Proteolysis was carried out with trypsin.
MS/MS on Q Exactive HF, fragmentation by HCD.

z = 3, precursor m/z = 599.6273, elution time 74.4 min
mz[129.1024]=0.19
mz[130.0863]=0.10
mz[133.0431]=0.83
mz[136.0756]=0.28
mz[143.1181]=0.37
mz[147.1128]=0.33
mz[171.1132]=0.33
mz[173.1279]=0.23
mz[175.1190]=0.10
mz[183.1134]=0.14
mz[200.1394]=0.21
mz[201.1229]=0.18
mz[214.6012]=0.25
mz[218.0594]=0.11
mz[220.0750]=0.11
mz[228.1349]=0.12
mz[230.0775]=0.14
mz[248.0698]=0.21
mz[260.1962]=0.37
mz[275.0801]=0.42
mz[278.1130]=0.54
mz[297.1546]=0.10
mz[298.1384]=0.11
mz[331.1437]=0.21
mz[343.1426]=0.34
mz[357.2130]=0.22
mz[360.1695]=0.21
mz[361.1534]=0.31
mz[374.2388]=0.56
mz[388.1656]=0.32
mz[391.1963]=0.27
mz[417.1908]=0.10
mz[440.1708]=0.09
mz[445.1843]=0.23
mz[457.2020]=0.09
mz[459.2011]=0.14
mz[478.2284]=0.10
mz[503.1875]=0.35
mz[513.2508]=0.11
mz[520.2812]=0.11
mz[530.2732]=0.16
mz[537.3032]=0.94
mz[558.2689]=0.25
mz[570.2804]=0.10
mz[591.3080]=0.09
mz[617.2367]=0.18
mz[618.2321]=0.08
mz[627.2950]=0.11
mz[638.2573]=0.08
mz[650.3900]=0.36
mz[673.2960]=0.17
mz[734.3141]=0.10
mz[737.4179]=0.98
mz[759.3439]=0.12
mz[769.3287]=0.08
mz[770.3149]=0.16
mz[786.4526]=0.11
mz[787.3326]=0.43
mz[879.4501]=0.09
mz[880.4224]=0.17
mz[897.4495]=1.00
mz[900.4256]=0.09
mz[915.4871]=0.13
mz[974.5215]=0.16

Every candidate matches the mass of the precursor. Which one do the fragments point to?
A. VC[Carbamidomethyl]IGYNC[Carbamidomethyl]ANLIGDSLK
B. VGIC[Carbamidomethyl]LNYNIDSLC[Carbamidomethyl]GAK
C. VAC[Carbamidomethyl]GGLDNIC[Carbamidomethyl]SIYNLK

The answer is C, VAC[Carbamidomethyl]GGLDNIC[Carbamidomethyl]SIYNLK.

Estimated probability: 99%
Annotated peaks: 897.4495 (y(7)), 737.4179 (y(6)), 537.3032 (y(4)), 133.0431 (C(cam) immonium), 374.2388 (y(3)), 278.1130 (internal YN), 787.3326 (b(8)), 275.0801 (internal C[Carbamidomethyl]GG), 143.1181 (a(2)), 260.1962 (y(2)), 650.3900 (y(5)), 343.1426 (internal IC[Carbamidomethyl]S-H2O), 147.1128 (y(1)), 171.1132 (b(2)), 388.1656 (b(4)), 361.1534 (internal IC[Carbamidomethyl]S), 136.0756 (Y immonium), 391.1963 (internal IYN), 558.2689 (b(6)), 173.1279 (internal SI-CO), 445.1843 (b(5)), 357.2130 (y(3)-NH3), 200.1394 (internal NI-CO), 248.0698 (internal C[Carbamidomethyl]S), 360.1695 (a(4)), 331.1437 (b(3)), 129.1024 (y(1)-H2O), 201.1229 (internal SI), 673.2960 (b(7)), 880.4224 (y(7)-NH3), 770.3149 (b(8)-NH3), 530.2732 (a(6)), 230.0775 (internal DN), 183.1134 (internal SI-H2O), 759.3439 (a(8)), 228.1349 (internal NI), 520.2812 (y(4)-NH3), 220.0750 (internal C[Carbamidomethyl]S-CO), 218.0594 (internal C[Carbamidomethyl]G), 130.0863 (y(1)-NH3), 478.2284 (internal SIYN), 417.1908 (a(5)), 879.4501 (y(7)-H2O), 900.4256 (b(9)), 769.3287 (b(8)-H2O)